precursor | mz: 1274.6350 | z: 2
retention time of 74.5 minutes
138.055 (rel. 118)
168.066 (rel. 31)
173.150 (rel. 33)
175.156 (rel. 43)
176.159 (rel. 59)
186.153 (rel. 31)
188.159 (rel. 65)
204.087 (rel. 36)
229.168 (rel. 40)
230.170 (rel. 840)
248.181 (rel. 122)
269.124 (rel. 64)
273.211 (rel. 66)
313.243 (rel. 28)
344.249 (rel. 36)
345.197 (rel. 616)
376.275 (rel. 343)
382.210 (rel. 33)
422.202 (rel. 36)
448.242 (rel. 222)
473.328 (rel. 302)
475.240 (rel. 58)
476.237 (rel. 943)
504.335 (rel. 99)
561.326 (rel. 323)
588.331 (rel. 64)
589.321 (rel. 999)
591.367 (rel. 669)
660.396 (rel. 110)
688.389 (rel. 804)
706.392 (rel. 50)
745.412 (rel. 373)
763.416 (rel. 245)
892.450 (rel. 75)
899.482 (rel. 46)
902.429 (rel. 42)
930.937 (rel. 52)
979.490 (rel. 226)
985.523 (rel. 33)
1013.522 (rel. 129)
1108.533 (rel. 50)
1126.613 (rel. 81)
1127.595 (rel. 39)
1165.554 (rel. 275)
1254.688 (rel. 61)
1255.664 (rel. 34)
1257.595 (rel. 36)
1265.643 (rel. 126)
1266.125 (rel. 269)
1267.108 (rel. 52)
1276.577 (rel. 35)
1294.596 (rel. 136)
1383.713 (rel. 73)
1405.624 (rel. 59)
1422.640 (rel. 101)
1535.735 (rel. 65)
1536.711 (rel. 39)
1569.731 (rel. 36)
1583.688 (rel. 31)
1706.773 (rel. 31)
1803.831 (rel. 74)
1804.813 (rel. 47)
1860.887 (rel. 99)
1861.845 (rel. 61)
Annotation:
376.275	y1
504.335	y2
591.367	y3
706.392	y4
763.416	y5
892.450	y6
979.490	y7
1108.533	y8
1165.554	y9
1294.596	y10
1422.640	y11
1535.735	y12
1803.831	y15
902.429	y15++
1860.887	y16
930.937	y16++
345.197	b1
476.237	b2
589.321	b3
688.389	b4
745.412	b5
899.482	b7
1013.522	b8
1126.613	b9
1383.713	b11
1276.577	y10-H2O
1405.624	y11-NH3
448.242	a2
561.326	a3
660.396	a4
1265.643	p-H2O++
1266.125	p-NH3++
269.124	internal PGN
382.210	internal PGNL
230.170	whole tag
Plausible peptides:
1. [TMT6plex]-DMIVGPGNLQEGESEGDSQK[TMT6plex]	0.99
Mods: a TMT 6/10/11-plex tag on the N-terminus and a TMT 6/10/11-plex tag on K20
Formula: C100[13C]8H176N26[15N]2O40S
Calculated mass: 2547.2528 Da
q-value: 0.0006
Measured neutral mass: 2547.255 Da

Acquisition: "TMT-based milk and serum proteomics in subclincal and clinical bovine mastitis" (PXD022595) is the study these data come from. Derived from Bos taurus. Experimental condition: material: serum. enzyme=trypsin. Analysis was carried out on Q Exactive.